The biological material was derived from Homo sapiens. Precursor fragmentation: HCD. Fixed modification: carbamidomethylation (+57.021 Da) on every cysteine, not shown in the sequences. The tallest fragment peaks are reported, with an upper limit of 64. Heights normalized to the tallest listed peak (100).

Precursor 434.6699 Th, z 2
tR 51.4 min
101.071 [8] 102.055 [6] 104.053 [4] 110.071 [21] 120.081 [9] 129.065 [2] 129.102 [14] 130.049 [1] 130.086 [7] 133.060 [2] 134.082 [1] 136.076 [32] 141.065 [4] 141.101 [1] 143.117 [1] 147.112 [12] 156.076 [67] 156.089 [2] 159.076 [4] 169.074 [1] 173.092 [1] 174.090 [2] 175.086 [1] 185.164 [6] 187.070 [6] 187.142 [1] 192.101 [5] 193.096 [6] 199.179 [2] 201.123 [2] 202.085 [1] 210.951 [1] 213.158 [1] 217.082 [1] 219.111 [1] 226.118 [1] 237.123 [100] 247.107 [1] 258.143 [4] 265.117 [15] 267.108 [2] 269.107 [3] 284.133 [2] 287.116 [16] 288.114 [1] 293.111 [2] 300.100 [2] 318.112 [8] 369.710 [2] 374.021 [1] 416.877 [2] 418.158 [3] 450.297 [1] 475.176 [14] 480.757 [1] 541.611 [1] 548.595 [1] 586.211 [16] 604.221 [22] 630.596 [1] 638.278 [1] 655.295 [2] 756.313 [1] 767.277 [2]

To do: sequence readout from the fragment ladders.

For the precursor at m/z 434.6699 in charge state 2+, the neutral mass is 867.325 Da.

y-ion series, C-terminus onward, starting at 19.018 (water plus a proton):
y1 156.076: +137.058 = H
y2 287.116: +131.040 = M
y3 418.158: +131.042 = M
y4 475.176: +57.018 = G
y5 604.221: +129.045 = E
y6 767.277: +163.056 = Y
Remaining mass between the last y ion and MH+: 101.06 = T

We match the spectrum to TYEGMMH, calculated mass 867.326 Da.

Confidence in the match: very strong
Peaks accounted for:
y1	156.076
y2	287.116
y3	418.158
y4	475.176
y5	604.221
y6	767.277
b2	265.117
y2-H2O	269.107
y5-H2O	586.211
b2-H2O	247.107
a2	237.123
int(EG-CO)	159.076
int(EG)	187.070
int(YE)	293.111
int(EGM-H2O)	300.100
int(EGM)	318.112
imm(E)	102.055
imm(M)	104.053
imm(H)	110.071
imm(Y)	136.076